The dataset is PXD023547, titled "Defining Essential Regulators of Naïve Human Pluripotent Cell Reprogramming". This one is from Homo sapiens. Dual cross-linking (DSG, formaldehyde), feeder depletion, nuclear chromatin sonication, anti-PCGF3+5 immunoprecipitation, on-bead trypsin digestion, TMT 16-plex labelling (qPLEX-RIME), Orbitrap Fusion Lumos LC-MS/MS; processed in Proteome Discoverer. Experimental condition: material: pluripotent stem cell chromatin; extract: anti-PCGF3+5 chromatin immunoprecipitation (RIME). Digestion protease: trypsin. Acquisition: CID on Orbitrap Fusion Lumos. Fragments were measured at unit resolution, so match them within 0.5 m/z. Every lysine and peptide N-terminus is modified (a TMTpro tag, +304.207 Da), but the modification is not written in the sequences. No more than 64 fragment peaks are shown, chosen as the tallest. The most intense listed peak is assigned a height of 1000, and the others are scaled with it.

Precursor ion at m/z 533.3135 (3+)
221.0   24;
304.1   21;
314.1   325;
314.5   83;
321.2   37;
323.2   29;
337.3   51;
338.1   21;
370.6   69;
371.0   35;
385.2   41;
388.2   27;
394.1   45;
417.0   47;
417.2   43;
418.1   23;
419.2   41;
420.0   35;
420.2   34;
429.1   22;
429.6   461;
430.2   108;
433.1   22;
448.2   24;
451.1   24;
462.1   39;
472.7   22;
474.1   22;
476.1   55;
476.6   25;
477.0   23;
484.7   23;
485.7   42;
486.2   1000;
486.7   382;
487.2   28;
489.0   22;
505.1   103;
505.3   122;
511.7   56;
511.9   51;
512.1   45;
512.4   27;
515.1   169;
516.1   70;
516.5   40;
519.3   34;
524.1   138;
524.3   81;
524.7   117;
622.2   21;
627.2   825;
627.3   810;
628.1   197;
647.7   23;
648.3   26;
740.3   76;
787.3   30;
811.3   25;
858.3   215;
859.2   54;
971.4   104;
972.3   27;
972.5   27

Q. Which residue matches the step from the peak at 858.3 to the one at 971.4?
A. The interval measures 113.1 and matches leucine or isoleucine (L/I), residue mass 113.1.

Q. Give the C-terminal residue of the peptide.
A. R = arginine.

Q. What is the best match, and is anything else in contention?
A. {"TFSFAIPLIER": 0.98}

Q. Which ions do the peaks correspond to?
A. 304.1 = y2 | 417.2 = y3 | 627.2 = y5 | 314.1 = y5(2+) | 740.3 = y6 | 370.6 = y6(2+) | 811.3 = y7 | 787.3 = b4 | 858.3 = b5 | 429.6 = b5(2+) | 971.4 = b6 | 486.2 = b6(2+) | 647.7 = b9(2+) | 622.2 = b3-H2O | 859.2 = b5 isotope | 972.3 = b6 isotope

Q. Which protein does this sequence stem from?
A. ATP-dependent RNA helicase DDX50 (DDX50, Q9BQ39), residues 188 to 198.

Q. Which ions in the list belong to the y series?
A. y2, y3, y5, y6 and y7.

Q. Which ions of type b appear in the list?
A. b4, b5, b6 and b9.